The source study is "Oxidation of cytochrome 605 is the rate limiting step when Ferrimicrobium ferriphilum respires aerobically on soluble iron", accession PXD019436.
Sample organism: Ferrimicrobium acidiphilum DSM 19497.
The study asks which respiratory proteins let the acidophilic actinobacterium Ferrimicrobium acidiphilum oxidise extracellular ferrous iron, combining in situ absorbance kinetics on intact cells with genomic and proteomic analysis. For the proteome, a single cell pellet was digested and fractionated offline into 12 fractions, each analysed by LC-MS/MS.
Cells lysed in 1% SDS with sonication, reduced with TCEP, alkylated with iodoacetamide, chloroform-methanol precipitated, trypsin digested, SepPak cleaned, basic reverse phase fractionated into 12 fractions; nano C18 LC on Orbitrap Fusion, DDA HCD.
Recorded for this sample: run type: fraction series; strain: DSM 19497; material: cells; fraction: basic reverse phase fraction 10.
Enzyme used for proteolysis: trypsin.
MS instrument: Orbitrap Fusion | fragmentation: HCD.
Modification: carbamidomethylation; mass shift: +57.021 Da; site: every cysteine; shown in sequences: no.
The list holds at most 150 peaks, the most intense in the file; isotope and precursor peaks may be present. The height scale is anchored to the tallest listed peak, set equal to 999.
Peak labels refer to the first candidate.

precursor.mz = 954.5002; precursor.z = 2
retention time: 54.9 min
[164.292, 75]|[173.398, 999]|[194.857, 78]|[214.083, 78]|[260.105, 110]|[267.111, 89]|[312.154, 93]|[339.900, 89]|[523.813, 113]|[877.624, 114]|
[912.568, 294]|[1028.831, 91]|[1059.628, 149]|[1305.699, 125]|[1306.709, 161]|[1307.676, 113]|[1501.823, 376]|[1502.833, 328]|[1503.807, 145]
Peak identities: 912.568 y8, 1059.628 y9 +F, 1305.699 y11 +DM, 1501.823 y13 +PV, 260.105 b3 +AMG, 312.154 int. PVD, 1306.709 y11 isotope, 1502.833 y13 isotope
Putative IDs: {"AMGFPVDMFPVLFAIPR": "probable"}
PTMs: none; Chemical formula: C92H138N20O20S2; Error: +1.1 ppm; Source protein: Citrate synthase (aarA, A0A0D8FWD8); Position in protein: 367-383; Organism: Ferrimicrobium acidiphilum; Specificity: one end was not made by the enzyme